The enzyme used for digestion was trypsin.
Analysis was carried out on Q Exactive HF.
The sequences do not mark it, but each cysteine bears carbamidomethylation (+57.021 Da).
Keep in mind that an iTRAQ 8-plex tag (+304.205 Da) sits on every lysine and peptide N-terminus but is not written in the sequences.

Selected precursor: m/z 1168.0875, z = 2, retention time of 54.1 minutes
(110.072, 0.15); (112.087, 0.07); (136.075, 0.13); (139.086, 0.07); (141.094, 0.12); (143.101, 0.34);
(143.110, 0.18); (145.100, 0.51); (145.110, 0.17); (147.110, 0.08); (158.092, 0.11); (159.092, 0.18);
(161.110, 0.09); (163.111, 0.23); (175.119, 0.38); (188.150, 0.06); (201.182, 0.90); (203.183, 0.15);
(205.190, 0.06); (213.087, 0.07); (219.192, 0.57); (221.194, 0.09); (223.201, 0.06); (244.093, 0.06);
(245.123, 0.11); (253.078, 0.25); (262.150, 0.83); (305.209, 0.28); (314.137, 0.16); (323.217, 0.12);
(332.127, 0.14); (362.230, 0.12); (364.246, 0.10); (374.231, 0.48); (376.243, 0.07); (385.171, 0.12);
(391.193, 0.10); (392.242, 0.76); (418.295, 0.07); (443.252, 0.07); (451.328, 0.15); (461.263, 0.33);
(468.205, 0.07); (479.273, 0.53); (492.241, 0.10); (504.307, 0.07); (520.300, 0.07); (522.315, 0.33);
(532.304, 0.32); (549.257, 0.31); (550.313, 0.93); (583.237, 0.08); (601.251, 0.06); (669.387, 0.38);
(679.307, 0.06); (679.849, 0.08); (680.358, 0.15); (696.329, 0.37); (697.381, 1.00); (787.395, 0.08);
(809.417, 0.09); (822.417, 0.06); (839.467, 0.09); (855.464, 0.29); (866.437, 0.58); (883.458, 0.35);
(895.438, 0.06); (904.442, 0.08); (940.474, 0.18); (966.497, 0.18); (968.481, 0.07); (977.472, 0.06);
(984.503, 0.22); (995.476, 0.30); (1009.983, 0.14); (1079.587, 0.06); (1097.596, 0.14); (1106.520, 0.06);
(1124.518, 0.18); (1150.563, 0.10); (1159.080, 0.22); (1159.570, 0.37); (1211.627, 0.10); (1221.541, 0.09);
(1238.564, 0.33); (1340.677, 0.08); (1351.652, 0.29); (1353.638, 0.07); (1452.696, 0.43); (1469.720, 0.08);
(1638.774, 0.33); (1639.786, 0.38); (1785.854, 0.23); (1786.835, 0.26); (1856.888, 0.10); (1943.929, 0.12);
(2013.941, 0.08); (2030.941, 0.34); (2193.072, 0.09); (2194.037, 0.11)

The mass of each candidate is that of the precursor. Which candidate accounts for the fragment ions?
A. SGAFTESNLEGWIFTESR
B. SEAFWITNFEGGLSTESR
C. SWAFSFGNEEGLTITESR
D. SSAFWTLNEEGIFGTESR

The answer is D. The number of matched b and y ions is 13 for A, 6 for B, 8 for C and 27 for D.

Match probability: 90%
Identified fragments: {"imm(R-NH3)": 112.09, "y1-NH3": 158.09, "imm(W)": 159.09, "y1": 175.12, "int NE": 244.09, "y2-NH3": 245.12, "y2": 262.15, "a1": 364.25, "y3": 391.19, "b1": 392.24, "b2-H2O": 461.26, "b2": 479.27, "y4": 492.24, "a3": 522.32, "b3-H2O": 532.30, "y5": 549.26, "b3": 550.31, "a4": 669.39, "y6-NH3": 679.31, "y6": 696.33, "b4": 697.38, "y7": 809.42, "a5": 855.46, "y8": 866.44, "b5": 883.46, "b6-H2O": 966.50, "y9-H2O": 977.47, "b6": 984.50, "y9": 995.48, "b7-H2O": 1079.59, "b7": 1097.60, "y10-H2O": 1106.52, "y10": 1124.52, "parent-H2O²⁺": 1159.08, "parent-NH3²⁺": 1159.57, "b8": 1211.63, "y11-NH3": 1221.54, "y11": 1238.56, "b9": 1340.68, "y12": 1351.65, "y13": 1452.70, "b10": 1469.72, "y14": 1638.77, "y14+i": 1639.79, "y15": 1785.85, "y16": 1856.89, "y17": 1943.93}